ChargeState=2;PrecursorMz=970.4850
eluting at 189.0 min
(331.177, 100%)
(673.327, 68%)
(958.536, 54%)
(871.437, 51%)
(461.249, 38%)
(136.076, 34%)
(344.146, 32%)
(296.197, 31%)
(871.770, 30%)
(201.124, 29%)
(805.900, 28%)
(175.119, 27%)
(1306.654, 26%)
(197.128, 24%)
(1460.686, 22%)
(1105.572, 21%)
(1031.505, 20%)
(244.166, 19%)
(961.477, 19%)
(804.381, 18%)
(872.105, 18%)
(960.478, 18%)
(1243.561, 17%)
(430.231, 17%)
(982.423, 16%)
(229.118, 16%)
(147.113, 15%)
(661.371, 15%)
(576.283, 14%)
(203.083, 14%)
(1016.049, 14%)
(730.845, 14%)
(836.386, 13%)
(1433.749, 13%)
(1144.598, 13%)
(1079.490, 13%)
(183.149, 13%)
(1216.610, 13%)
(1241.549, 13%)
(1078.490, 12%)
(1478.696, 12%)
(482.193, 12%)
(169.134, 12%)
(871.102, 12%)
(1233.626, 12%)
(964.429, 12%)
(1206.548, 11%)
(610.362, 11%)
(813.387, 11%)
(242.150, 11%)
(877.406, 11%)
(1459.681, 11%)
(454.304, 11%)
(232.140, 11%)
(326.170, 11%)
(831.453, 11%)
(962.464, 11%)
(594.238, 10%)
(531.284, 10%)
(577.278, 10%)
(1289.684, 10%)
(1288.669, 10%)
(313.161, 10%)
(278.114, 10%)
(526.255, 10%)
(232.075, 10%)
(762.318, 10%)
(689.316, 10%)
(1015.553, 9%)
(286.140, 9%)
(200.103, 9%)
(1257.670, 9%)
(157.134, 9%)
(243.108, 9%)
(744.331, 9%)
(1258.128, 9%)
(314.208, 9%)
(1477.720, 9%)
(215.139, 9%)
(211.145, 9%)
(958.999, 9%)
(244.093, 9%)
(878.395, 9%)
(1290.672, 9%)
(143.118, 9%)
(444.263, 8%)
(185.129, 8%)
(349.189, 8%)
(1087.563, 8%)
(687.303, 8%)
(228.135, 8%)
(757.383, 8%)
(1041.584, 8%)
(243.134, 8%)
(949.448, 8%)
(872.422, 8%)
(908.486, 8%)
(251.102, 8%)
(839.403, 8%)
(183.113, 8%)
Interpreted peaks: {"y1 +K": 147.11, "y2 +W[Oxidation]": 349.19, "y5 +AQI": 661.37, "y8 +PSI": 958.54, "y9 +M[Oxidation]": 1105.57, "y10 +Q": 1233.63, "y12 +SL": 1433.75, "b2 +DL": 229.12, "b3 +D": 344.15, "b5 +YS": 594.24, "b8 +LQM[Oxidation]": 982.42, "b9 +P": 1079.49, "b13": 1478.70, "y2-H2O": 331.18, "y3-H2O": 444.26, "y9-H2O": 1087.56, "y10-NH3": 1216.61, "b6-H2O": 689.32, "b13-H2O": 1460.69, "a2": 201.12, "precursor-H2O++": 961.48, "imm(Y)": 136.08}
Best hit: DLDYSLQM[Oxidation]PSIAQIW[Oxidation]K (confidence 90%)
Molecular formula: C87H134N20O28S; Theoretical neutral mass: 1938.9397 Da; Precursor mass error: +8.1 ppm; Backbone bonds with an ion: 12 of 15; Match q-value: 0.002

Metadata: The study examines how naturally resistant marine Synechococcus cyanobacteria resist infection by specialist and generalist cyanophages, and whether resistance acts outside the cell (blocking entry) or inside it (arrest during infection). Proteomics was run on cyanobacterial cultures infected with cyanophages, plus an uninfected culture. Sample conditions: organism: Synechococcus; treatment: cyanophage infection. The proteins were cleaved with trypsin. Instrument: Q Exactive; fragmentation: HCD.